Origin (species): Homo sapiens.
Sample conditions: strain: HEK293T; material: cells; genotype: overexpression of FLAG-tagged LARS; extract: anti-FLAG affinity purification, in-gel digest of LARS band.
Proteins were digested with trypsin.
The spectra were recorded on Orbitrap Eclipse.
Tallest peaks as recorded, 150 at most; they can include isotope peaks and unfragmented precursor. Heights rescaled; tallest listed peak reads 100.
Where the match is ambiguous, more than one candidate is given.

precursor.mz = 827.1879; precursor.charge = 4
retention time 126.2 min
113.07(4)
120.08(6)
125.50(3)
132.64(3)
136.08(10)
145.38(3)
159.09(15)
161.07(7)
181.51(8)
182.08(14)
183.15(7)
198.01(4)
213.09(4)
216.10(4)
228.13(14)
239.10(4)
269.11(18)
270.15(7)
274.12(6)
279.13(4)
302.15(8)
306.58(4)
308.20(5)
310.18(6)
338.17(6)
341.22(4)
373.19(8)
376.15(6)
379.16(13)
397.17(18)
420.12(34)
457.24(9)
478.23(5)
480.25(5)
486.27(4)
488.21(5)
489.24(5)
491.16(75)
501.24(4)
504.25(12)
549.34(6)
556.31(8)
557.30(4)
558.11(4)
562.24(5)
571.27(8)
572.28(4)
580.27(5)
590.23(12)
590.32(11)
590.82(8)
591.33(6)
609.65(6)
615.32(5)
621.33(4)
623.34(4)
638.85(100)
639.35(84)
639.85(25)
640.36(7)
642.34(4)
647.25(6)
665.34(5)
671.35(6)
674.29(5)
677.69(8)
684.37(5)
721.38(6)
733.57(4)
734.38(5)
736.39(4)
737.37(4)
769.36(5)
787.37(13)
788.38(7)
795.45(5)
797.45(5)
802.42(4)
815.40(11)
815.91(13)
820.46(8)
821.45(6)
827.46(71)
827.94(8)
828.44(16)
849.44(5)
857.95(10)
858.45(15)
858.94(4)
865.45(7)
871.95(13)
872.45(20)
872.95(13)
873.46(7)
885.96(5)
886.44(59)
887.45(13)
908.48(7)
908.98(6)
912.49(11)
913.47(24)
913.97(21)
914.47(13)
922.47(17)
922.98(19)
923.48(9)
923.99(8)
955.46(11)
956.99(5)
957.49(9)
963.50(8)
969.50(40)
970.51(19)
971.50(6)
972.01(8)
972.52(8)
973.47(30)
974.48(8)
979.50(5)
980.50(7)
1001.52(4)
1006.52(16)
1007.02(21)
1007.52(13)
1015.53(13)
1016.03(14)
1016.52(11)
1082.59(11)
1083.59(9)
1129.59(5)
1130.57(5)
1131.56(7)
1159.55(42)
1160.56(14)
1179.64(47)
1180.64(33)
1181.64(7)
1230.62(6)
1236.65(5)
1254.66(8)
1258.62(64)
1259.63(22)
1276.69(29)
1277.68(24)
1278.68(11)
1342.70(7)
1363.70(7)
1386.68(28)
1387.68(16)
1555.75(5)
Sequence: GMLIAHLQDKFPDYLTVSPPIGDLQVFYK
Certainty: confident, 99%
Elemental formula: C156H237N35O42S | Calculated monoisotopic mass: 3304.7206 Da | Bond coverage: 18 of 28 | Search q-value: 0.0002 | Source protein: Arginine--tRNA ligase, cytoplasmic (RARS1, P54136) | Taxon: Homo sapiens | Observed mass: 3304.722 Da
Identified fragments: y2 +YK (310.18), y3 +F (457.24), y4 +V (556.31), y5 +Q (684.37), y6 +L (797.45), y7 +D (912.49), y8 +G (969.50), y9 +I (1082.59), y10 +P (1179.64), y10^2 (590.32), y11 +P (1276.69), y11^2 (638.85), b3 +GML (302.15), b5 +IA (486.27), b6 +H (623.34), b9 +LQD (979.50), b11 +KF (1254.66), b14^2 +PDY (815.40), b15^2 +L (871.95), b16^2 +T (922.47), b16^3 (615.32), b18^2 +VS (1015.53), y4-NH3^2 (270.15), b11-H2O (1236.65), b16-H2O^2 (913.47), b17-NH3^2 (963.50), b18-H2O^2 (1006.52), a2 (161.07), PPI internal (308.20), LQV internal (341.22), PDY internal (376.15), PPIGD internal (480.25), imm. F (120.08), imm. Y (136.08), y10^2+i (590.82), y10^2+2i (591.33), y11^2+i (639.35), y11^2+2i (639.85), y11^2+3i (640.36), b15^2+i (872.45), b15^2+2i (872.95), b15^2+3i (873.46), b16-H2O^2+i (913.97), b16-H2O^2+2i (914.47), b16^2+i (922.98), b16^2+2i (923.48), b16^2+3i (923.99), y8+i (970.51), y8+2i (971.50), b18-H2O^2+i (1007.02), b18-H2O^2+2i (1007.52), b18^2+i (1016.03), y9+i (1083.59), y10+i (1180.64), y10+2i (1181.64), y11+i (1277.68), y11+2i (1278.68)